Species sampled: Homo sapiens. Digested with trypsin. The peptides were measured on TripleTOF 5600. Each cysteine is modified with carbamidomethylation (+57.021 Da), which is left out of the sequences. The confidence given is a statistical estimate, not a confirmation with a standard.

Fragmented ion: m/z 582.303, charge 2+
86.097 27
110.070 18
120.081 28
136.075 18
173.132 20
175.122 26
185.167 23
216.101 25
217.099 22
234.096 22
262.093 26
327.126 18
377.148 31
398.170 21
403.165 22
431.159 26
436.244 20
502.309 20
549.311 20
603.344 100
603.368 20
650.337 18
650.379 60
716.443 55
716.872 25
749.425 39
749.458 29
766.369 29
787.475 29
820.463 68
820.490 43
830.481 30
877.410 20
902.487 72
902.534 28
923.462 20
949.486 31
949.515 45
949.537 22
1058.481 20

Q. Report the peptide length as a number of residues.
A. 10 residues.

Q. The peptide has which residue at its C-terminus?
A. R, that is, arginine.

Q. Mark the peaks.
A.
  175.122 y1+ +R
  502.309 y4+ +VVE
  603.344 y5+ +T
  716.443 y6+ +L
  787.475 y7+ +A
  902.487 y8+ +D
  377.148 b3+ +FND
  431.159 b4-NH3+
  86.097 imm(L/I)
  120.081 imm(F)

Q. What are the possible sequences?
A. FNDALTVVER
Reliability: secure, 99%
Also possible: none

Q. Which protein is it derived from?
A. Exportin-6 (XPO6, Q96QU8), residues 580 to 589.

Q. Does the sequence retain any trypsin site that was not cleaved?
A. It has none.

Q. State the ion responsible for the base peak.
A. m/z 603.344: y5+, the last 5 residues (TVVER), charge 1+.